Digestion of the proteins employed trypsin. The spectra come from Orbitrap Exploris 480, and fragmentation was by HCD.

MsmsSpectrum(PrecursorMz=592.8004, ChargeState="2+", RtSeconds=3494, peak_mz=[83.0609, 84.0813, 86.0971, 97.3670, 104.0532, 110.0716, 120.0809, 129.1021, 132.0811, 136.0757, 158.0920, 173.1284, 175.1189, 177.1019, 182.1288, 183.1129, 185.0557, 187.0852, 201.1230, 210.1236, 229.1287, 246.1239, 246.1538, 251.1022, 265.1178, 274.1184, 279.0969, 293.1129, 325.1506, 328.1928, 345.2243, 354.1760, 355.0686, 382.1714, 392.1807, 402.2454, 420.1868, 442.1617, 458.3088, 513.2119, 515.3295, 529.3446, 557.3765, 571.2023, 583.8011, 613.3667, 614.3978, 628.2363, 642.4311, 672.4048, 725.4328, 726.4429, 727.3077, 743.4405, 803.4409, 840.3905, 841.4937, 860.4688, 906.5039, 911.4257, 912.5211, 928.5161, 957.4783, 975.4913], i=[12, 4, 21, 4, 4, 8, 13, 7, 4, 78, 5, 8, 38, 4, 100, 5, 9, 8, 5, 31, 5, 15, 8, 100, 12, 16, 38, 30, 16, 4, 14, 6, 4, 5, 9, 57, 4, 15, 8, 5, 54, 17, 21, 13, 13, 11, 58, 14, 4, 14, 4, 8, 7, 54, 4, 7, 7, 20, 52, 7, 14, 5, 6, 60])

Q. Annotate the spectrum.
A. 175.1189 y1, 246.1538 y2, 345.2243 y3, 402.2454 y4, 515.3295 y5, 614.3978 y6, 743.4405 y7, 906.5039 y8, 279.0969 b2, 442.1617 b3, 571.2023 b4, 158.0920 y1-NH3, 229.1287 y2-NH3, 725.4328 y7-H2O, 251.1022 a2, 583.8011 prec-H2O 2+, 265.1178 internal YE-CO, 293.1129 internal YE, 392.1807 internal YEV, 86.0971 imm. L/I, 136.0757 imm. Y

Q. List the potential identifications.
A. DYYEVLGVAR [99%]

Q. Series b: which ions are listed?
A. b2, b3 and b4.